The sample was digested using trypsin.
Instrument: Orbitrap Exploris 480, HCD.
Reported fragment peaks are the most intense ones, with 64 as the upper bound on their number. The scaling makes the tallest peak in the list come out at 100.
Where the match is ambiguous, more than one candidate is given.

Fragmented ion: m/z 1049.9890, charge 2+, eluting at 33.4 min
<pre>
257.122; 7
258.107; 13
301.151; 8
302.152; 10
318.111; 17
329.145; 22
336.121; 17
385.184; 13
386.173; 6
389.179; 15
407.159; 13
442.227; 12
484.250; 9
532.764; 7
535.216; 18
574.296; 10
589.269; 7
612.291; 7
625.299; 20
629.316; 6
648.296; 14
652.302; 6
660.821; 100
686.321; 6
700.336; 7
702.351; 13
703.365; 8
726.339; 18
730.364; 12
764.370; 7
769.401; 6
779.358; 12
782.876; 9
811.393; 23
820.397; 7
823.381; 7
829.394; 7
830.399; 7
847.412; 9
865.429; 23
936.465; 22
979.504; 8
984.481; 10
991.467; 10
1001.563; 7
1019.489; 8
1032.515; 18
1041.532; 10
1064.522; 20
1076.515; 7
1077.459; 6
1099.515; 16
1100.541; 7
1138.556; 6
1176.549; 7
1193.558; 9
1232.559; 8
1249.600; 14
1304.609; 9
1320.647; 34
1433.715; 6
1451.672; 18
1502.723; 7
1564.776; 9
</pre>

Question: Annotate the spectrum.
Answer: 257.122 (internal-AQG) | 258.107 (internal-AEG) | 302.152 (internal-MLG) | 318.111 (y(3)-H2O) | 329.145 (internal-GAAE) | 336.121 (y(3)) | 385.184 (internal-AQGQ) | 407.159 (y(4)) | 535.216 (y(6)) | 574.296 (b(6)) | 648.296 (y(7)) | 702.351 (b(7)) | 847.412 (b(8)-H2O) | 865.429 (b(8)) | 936.465 (b(9)) | 1064.522 (b(10)) | 1232.559 (b(12)-NH3) | 1249.600 (b(12)) | 1320.647 (b(13)) | 1451.672 (b(14)) | 1564.776 (b(15))

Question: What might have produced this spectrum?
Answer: {"LAGGFQQYAQGQAMLGAAEGM": 0.99}

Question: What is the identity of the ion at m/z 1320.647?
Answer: The annotation at m/z 1320.647 is b(13), which stands for the first 13 residues (LAGGFQQYAQGQA), charge 1+.

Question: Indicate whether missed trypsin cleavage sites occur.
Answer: Zero missed sites.

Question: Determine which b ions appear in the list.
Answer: b6, b7, b8, b9, b10, b12, b13, b14 and b15.

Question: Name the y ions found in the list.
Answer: y3, y4, y6 and y7.